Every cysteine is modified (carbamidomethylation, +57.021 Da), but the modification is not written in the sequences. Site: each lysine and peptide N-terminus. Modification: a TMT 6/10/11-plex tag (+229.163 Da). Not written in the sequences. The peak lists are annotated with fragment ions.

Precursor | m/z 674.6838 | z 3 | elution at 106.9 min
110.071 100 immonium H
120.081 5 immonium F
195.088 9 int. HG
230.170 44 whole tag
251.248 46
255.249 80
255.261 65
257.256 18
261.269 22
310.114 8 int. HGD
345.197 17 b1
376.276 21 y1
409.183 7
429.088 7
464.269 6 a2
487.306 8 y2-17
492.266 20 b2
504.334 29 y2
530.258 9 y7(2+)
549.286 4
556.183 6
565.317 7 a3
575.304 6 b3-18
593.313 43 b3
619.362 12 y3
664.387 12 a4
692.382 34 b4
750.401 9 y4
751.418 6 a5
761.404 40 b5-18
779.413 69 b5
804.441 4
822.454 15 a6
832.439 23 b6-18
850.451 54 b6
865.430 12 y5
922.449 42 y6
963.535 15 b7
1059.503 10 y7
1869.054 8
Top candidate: DFTVSALHGDMDQK
Probability correct: 0.99
Molecular formula: C82[13C]8H142N20[15N]2O28S; Calculated mass: 2021.0294 Da; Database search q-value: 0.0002; Neutral mass: 2021.030 Da; Stretches of unproven order: none

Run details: This sample is of Cyprinodon variegatus origin. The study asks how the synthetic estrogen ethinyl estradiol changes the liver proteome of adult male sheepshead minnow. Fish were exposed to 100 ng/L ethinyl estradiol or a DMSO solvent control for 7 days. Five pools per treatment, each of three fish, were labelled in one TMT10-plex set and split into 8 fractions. Recorded for this sample: run type: fraction series; material: liver; sex: male; TMT mix: 5 ethinyl estradiol 100 ng/L pools and 5 solvent control (DMSO) pools; time: 7 days exposure. The proteins underwent trypsin digestion. The mass spectrometer used for acquisition was LTQ Orbitrap Elite.